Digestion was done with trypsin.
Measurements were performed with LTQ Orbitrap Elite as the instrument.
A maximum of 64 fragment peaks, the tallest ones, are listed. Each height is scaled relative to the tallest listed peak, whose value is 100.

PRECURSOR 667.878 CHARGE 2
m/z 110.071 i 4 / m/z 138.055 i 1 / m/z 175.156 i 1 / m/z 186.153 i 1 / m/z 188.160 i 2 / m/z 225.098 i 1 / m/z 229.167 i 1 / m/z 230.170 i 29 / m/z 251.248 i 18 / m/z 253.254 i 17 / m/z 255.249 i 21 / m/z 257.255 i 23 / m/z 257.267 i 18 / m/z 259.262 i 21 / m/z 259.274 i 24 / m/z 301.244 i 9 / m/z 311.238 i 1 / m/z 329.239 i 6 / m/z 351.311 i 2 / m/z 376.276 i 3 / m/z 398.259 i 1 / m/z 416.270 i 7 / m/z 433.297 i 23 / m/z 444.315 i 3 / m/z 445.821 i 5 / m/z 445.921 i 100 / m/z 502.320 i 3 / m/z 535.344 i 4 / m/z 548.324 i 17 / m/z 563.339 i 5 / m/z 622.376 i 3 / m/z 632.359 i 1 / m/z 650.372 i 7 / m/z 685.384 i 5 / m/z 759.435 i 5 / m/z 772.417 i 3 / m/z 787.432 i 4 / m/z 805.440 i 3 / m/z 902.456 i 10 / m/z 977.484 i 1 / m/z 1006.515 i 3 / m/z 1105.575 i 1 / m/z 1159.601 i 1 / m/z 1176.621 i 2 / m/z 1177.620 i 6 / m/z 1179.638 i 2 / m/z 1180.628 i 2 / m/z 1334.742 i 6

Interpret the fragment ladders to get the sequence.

From precursor m/z 667.878 and charge 2+, the neutral mass comes to 1333.741 Da.

The y series is read from the C-terminus and starts from water plus a proton (19.018):
y1 376.276: +357.258 = K(+229.16)
y2 433.297: +57.021 = G
y3 548.324: +115.027 = tentatively D
y4 685.384: +137.060 = H
y5 772.417: +87.033 = S
y7 1006.515: +234.098 = a gap consistent with A + Y, or F + S, or H + P
The gap from the last y ion to the whole peptide (MH+) is 328.23, which corresponds to V with the terminal +229.16

Starting from a proton (1.007), the b series reads from the N-terminus:
b1 329.239: +328.232 = V with the terminal +229.16
b2 416.270: +87.031 = S
b3 563.339: +147.069 = F
b4 650.372: +87.033 = S
b5 787.432: +137.060 = H
b6 902.456: +115.024 = tentatively D
Step from the last b ion to MH+ less water: 414.28 = a gap consistent with G + K(+229.16)

From these steps alone: [TMT6plex]-VSFSH(115.024 Da)GK[TMT6plex].

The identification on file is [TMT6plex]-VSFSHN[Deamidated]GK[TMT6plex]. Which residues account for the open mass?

115.024 = N[Deamidated] (calculated 115.027)
Its calculated mass is 1333.740 Da, and the precursor gives 1333.741.

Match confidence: firm, 99%
Annotation: y(1) 376.276, y(2) 433.297, y(3) 548.324, y(4) 685.384, y(5) 772.417, y(7) 1006.515, b(1) 329.239, b(2) 416.270, b(3) 563.339, b(4) 650.372, b(5) 787.432, b(6) 902.456, b(2)-H2O 398.259, b(4)-H2O 632.359, a(1) 301.244, a(3) 535.344, a(4) 622.376, a(5) 759.435, p 1334.742, Imm-H 110.071, tag ion 230.170